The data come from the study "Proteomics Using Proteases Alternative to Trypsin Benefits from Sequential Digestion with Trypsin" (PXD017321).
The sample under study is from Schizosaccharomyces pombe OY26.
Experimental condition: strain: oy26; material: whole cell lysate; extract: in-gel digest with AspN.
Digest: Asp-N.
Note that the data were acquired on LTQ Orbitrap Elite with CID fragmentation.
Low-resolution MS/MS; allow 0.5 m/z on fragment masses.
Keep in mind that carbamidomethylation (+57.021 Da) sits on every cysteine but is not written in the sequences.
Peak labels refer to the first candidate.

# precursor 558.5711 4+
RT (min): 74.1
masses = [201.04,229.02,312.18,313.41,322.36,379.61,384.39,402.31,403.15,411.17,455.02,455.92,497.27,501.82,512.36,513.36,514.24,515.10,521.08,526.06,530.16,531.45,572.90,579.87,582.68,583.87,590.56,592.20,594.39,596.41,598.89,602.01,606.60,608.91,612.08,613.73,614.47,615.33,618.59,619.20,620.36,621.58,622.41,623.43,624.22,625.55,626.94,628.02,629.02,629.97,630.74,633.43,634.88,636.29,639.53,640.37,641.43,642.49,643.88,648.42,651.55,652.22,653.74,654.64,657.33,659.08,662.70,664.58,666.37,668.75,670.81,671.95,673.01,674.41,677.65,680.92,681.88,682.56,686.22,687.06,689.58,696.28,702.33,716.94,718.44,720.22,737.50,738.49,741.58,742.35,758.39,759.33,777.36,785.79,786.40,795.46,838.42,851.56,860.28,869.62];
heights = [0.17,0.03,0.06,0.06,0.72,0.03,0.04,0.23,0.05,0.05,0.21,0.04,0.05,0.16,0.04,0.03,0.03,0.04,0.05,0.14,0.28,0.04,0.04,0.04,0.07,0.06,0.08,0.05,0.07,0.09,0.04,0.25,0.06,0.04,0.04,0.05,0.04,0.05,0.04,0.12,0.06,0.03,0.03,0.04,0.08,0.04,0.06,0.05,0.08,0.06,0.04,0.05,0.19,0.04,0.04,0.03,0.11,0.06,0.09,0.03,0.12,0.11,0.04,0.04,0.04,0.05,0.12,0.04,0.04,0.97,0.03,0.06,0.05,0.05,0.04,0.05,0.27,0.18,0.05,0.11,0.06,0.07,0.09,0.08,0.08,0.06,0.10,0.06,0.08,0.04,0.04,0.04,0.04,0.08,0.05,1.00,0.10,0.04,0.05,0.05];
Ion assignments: 402.31 y4 | 322.36 y6^2 +IK | 681.88 y12^2 | 838.42 y15^2 +LAK | 602.01 y16^3 +K | 668.75 y18^3 +TV | 741.58 b7 | 403.15 y4 13C
Candidate: DLTVKLAKPTNYEDIKAAIK
Confidence: almost certain, 99%
Other candidates: none
Modified residues: none
Elemental formula: C101H171N25O31
Theoretical neutral mass: 2230.2573 Da
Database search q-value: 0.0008
Observed mass: 2230.255 Da
Stretches of unproven order: D1-L2, T3-V4, L6-A7, P9-D14, I15-K16, A17-K20